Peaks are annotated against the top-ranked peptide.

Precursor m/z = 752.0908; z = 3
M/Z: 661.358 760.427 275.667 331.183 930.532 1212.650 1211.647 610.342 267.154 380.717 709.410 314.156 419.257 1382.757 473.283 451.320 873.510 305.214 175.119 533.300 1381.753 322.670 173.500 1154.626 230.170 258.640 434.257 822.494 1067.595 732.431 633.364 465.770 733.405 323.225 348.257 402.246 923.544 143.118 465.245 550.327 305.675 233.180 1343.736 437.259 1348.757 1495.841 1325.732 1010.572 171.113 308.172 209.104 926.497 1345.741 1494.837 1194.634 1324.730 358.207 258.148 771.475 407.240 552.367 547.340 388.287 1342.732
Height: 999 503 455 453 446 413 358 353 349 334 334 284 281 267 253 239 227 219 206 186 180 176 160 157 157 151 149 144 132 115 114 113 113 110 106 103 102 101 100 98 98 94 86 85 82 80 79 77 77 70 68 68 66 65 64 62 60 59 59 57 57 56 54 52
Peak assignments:
  661.358 b3+
  760.427 b4+
  930.532 b6+
  1212.650 y12+ isotope
  1211.647 y12+
  610.342 y5+
  709.410 y6+
  419.257 b1+
  1382.757 y14+ isotope
  473.283 y4+
  873.510 b5+
  305.214 intact tag
  175.119 y1+
  533.300 b2+
  1381.753 y14+
  1154.626 y11+
  822.494 y7+
  1067.595 y10+
  732.431 a4+
  633.364 a3+
  402.246 y3+
  923.544 y8+
  143.118 LG-CO internal
  305.675 y5++
  1495.841 y15+ isotope
  1325.732 y13+ isotope
  1010.572 y9+
  171.113 LG internal
  308.172 VHA internal
  209.104 HA internal
  1494.837 y15+
  1324.730 y13+
  407.240 VHAV internal
Best hit: (tmtpro)-NNQVLGIGSGSTIVHAVQR
Probability: 0.99
Modifications: a TMTpro tag on the N-terminus; Formula: C90[13C]7H165N29[15N]2O30; Share of listed intensity explained: 61%; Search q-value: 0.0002; Protein's organism: Rattus norvegicus; Measured neutral mass: 2253.251 Da; Order taken from the database: V17-Q18

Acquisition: The sample was sourced from Rattus norvegicus. Conditions of this sample: material: whole brain. The digesting enzyme was trypsin. Which instrument and fragmentation? Orbitrap Fusion and HCD.